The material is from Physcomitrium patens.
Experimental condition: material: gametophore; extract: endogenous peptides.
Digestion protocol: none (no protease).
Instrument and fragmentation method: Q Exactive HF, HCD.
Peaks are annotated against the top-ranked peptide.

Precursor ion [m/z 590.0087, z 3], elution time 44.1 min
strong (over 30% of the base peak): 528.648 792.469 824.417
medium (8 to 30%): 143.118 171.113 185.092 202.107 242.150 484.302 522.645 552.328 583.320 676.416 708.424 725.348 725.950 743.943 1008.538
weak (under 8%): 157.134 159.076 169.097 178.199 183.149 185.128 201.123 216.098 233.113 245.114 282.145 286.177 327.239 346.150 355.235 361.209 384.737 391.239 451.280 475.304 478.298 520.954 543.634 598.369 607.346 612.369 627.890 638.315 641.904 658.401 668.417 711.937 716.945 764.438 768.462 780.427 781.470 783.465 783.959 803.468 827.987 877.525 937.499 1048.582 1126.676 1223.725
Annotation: 233.11 y2 +VD; 361.21 y3 +K; 607.35 y5 +FV; 803.47 y7 +PV; 708.42 y12++; 743.94 y13++ +A; 792.47 y14++ +P; 528.65 y14+++; 827.99 y15++ +A; 552.33 y15+++; 185.09 b2 +(+42.01)-AA; 282.15 b3 +P; 768.46 b14++; 783.47 y14-H2O++; 783.96 y14-NH3++; 327.24 int. VKV
First choice: (+42.01)-AAPATNLRKPVFVKVD
Conf.: 99%
Chemical formula: C81H134N22O22 | Error: -0.0 ppm | Explained intensity: 44% | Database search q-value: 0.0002 | Observed mass: 1767.004 Da
Likely interfering peptide: AVAIVSSAFEGK, charge 2, m/z 589.82; its peaks: 171.11 b2; 242.15 b3; 355.24 b4; 638.32 y6; 725.35 y7; 824.42 y8; 937.50 y9; 1008.54 y10